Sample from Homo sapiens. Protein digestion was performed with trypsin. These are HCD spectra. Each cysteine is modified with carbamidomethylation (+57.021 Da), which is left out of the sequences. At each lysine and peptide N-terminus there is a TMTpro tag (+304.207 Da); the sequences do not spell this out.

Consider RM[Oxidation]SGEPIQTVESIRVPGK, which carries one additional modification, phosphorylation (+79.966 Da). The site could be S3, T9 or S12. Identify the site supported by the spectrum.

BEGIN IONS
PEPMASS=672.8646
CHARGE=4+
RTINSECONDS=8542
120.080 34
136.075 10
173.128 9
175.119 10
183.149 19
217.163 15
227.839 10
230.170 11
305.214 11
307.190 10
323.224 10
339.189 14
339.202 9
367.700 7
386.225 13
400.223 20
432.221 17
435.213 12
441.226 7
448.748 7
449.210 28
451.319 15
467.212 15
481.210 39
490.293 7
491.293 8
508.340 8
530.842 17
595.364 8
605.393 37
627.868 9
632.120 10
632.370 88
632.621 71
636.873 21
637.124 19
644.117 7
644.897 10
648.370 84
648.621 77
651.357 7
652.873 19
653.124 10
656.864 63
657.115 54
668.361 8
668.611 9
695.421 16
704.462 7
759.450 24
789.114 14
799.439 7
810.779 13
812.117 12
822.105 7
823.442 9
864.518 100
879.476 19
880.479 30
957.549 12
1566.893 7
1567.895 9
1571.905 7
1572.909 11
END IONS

On the basis of b5^2 at 481.210, y11^2 at 759.450 and y13^2 at 864.518, the site that fits is S3, not T9. A modification at S3 accounts for b5^2 at 481.210, y11^2 at 759.450 and y13^2 at 864.518, whereas one at S12 does not. The modification is located at S3, i.e. RM[Oxidation]S[Phospho]GEPIQTVESIRVPGK.

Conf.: near certain, 99%
Ions assigned: y13^2 = 864.518 | prec-98^4 = 648.370 | prec-98^4 iso1 = 648.621 | prec-64^4 = 656.864 | prec-64^4 iso1 = 657.115 | b5^2 = 481.210 | y3 = 605.393 | y11^2 = 759.450 | y7^2 = 530.842 | b5-98^2 = 432.221 | y10^2 = 695.421 | y1 = 451.319 | b3-98^2 = 339.189 | y15^2 = 957.549 | tag ion = 305.214 | y9^2 = 644.897 | prec-17^4 = 668.611 | PIQ internal = 339.202 | prec-18^4 = 668.361 | y2 = 508.340 | y8^2 = 595.364 | y4 = 704.462 | b4-98^2 = 367.700